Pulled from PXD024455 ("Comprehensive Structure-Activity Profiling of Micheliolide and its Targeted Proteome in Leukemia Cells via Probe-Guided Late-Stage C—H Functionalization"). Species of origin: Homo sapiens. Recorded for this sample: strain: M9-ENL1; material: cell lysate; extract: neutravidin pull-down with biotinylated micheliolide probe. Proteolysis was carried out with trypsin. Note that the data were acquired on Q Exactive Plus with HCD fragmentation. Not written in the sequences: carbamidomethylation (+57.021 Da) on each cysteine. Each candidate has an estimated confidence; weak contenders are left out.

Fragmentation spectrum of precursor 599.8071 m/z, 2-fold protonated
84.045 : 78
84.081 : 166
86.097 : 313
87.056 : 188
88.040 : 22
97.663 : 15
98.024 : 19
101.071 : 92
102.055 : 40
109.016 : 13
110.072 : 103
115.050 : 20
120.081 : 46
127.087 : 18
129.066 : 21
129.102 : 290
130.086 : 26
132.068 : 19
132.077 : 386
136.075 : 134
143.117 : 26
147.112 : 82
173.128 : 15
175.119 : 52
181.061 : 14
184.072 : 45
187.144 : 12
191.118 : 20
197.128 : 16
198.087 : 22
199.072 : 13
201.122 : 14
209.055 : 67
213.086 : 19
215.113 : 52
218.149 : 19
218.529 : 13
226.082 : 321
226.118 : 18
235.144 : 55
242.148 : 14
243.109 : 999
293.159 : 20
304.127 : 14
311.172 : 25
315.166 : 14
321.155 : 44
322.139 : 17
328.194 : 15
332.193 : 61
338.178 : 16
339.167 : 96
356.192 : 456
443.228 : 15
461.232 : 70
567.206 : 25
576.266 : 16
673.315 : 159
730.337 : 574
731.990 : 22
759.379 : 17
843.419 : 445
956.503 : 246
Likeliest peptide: NQLLGPDENAK, 99%
Mods: none
Elemental formula: C50H83N15O19
Precursor mass error: +0.6 ppm
Backbone bonds with an ion: 9 of 10
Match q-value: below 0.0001
Protein match: Tyrosine-protein phosphatase non-receptor type 6 (PTPN6, P29350)
Protein positions: 309-319
Organism: Homo sapiens
Peaks accounted for:
84.045 : 78 (imm. E-H2O)
84.081 : 166 (imm. K-NH3)
86.097 : 313 (imm. L/I)
87.056 : 188 (a1)
88.040 : 22 (imm. D)
97.663 : 15 (none)
98.024 : 19 (none)
101.071 : 92 (imm. Q)
102.055 : 40 (imm. E)
109.016 : 13 (none)
110.072 : 103 (none)
115.050 : 20 (none)
120.081 : 46 (none)
127.087 : 18 (none)
129.066 : 21 (none)
129.102 : 290 (y1-H2O)
130.086 : 26 (y1-NH3)
132.068 : 19 (none)
132.077 : 386 (none)
136.075 : 134 (none)
143.117 : 26 (none)
147.112 : 82 (y1)
173.128 : 15 (none)
175.119 : 52 (none)
181.061 : 14 (none)
184.072 : 45 (none)
187.144 : 12 (none)
191.118 : 20 (none)
197.128 : 16 (none)
198.087 : 22 (none)
199.072 : 13 (none)
201.122 : 14 (y2-NH3)
209.055 : 67 (none)
213.086 : 19 (internal-PD)
215.113 : 52 (a2)
218.149 : 19 (y2)
218.529 : 13 (none)
226.082 : 321 (b2-NH3)
226.118 : 18 (none)
235.144 : 55 (none)
242.148 : 14 (internal-QL)
243.109 : 999 (b2)
293.159 : 20 (none)
304.127 : 14 (none)
311.172 : 25 (none)
315.166 : 14 (y3-NH3)
321.155 : 44 (none)
322.139 : 17 (none)
328.194 : 15 (a3)
332.193 : 61 (y3)
338.178 : 16 (b3-H2O)
339.167 : 96 (b3-NH3)
356.192 : 456 (b3)
443.228 : 15 (y4-H2O)
461.232 : 70 (y4)
567.206 : 25 (none)
576.266 : 16 (y5)
673.315 : 159 (y6)
730.337 : 574 (y7)
731.990 : 22 (none)
759.379 : 17 (none)
843.419 : 445 (y8)
956.503 : 246 (y9)